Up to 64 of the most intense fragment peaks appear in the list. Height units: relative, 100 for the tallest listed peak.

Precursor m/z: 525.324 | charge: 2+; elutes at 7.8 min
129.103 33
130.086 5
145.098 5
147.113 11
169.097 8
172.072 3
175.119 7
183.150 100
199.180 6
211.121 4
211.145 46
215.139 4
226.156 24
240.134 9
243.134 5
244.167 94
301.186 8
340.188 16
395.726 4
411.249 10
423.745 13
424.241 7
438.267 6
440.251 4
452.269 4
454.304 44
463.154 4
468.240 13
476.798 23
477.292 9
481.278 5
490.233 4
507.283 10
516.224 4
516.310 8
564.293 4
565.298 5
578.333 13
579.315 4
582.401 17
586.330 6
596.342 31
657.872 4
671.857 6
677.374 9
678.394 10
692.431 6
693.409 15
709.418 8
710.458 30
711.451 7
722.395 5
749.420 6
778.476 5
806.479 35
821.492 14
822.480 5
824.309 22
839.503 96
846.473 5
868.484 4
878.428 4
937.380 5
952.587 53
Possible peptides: {"PLEQKPLPK": 0.99}
Modified residues: none
Calculated monoisotopic mass: 1048.6281 Da
Explained intensity: 72%
Organism: Acididesulfobacillus acetoxydans
Residues the ladder does not order: P6-L7
Marked peaks: 129.103: y1-H2O+ | 130.086: y1-NH3+ | 147.113: y1+ | 183.150: a2+ | 211.145: b2+ | 215.139: int(LE-CO) | 226.156: y2-H2O+ | 243.134: int(LE) | 244.167: y2+ | 340.188: b3+ | 411.249: y7-H2O++ | 452.269: b8++ | 454.304: y4+ | 476.798: y8++ | 578.333: b5-H2O+ | 579.315: b5-NH3+ | 582.401: y5+ | 596.342: b5+ | 710.458: y6+ | 806.479: b7+ | 821.492: y7-H2O+ | 822.480: y7-NH3+ | 839.503: y7+ | 952.587: y8+

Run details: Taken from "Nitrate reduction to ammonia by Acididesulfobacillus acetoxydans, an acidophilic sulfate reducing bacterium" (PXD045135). The sample comes from Acididesulfobacillus acetoxydans. Conditions of this sample: strain: DSM 29876; material: cells; medium: anoxic basal medium with glycerol and yeast extract; time: mid-exponential phase; treatment: sulfate as electron acceptor (20 mM sulfate). Protein digestion was performed with trypsin. Instrument: Orbitrap Exploris 480 (fragmentation by HCD).